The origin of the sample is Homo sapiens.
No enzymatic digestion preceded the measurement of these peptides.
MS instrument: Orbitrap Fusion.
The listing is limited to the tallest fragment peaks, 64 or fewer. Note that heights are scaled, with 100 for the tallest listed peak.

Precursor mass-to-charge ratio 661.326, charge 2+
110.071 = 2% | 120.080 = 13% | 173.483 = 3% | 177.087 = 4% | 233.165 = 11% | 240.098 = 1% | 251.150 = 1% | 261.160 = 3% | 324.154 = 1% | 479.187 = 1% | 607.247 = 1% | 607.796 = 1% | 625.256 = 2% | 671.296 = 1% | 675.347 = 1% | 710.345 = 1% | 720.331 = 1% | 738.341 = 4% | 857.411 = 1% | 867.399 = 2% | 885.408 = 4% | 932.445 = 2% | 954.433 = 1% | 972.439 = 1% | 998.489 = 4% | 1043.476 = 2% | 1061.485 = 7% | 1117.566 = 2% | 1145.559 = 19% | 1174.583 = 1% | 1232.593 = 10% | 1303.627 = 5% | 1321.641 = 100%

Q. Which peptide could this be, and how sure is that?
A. FLEQETHLFSA (prob. 99%)

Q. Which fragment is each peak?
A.
| m/z | ion |
|---|---|
| 177.087 | y_2 |
| 324.154 | y_3 |
| 675.347 | y_6 |
| 932.445 | y_8 |
| 1061.485 | y_9 |
| 261.160 | b_2 |
| 885.408 | b_7 |
| 998.489 | b_8 |
| 1145.559 | b_9 |
| 1232.593 | b_10 |
| 1043.476 | y_9-H2O |
| 867.399 | b_7-H2O |
| 607.796 | b_10-H2O²⁺ |
| 233.165 | a_2 |
| 857.411 | a_7 |
| 1117.566 | a_9 |
| 1321.641 | precursor |
| 251.150 | internal HL |
| 110.071 | imm H |
| 120.080 | imm F |

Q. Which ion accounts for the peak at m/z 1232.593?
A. At m/z 1232.593 the ion is b_10, which denotes the first 10 residues (FLEQETHLFS), charge 1+.